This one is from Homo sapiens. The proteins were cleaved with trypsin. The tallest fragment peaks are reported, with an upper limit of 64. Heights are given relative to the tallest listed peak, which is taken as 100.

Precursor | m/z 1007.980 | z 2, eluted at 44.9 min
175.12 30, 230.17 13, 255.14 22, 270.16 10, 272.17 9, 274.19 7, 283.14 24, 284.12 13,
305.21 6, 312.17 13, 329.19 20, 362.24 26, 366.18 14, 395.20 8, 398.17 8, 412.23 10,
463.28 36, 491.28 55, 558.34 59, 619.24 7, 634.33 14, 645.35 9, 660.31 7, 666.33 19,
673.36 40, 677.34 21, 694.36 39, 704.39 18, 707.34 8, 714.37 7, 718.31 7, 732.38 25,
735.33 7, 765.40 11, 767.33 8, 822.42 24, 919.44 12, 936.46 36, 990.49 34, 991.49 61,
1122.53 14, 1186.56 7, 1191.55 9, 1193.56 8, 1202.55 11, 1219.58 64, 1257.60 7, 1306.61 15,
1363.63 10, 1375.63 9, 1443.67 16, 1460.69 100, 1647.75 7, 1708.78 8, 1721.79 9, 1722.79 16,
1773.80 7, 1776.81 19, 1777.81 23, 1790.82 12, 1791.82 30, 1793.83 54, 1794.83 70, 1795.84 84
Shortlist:
* [TMTpro]-GEPGSPGENGAPGQM[Oxidation]GPR: 0.95
* [TMTpro]-GEPGSPGENGAP[Oxidation]GQMGPR: 0.05
Mods: a TMTpro tag on the N-terminus and oxidation on M15
Chemical formula: C76[13C]7H132N24[15N]2O30S
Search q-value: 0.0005
Protein: Collagen alpha-1(I) chain (COL1A1, P02452)
Position in protein: 287-304
Species: Homo sapiens
Order taken from the database: P3-G4, P6-G10, P12-M15
Marked peaks (best match):
| m/z | ion |
|---|---|
| 1460.69 | y16-CH4SO |
| 1219.58 | y13-CH4SO |
| 491.28 | b2 |
| 694.36 | y7-CH4SO |
| 936.46 | y10-CH4SO |
| 463.28 | a2 |
| 175.12 | y1 |
| 362.24 | b1 |
| 732.38 | b5 |
| 822.42 | y9-CH4SO |
| 255.14 | y2-NH3 |
| 329.19 | y3 |
| 704.39 | a5 |
| 1306.61 | y14-CH4SO |
| 1122.53 | y12-CH4SO |
| 312.17 | y3-NH3 |
| 765.40 | y8-CH4SO |
| 1363.63 | y15-CH4SO |
| 412.23 | y4-CH4SO |
| 645.35 | b4 |
| 272.17 | y2 |
| 714.37 | b5-H2O |
| 1257.60 | b11 |
| 1186.56 | b10 |
| 305.21 | whole tag |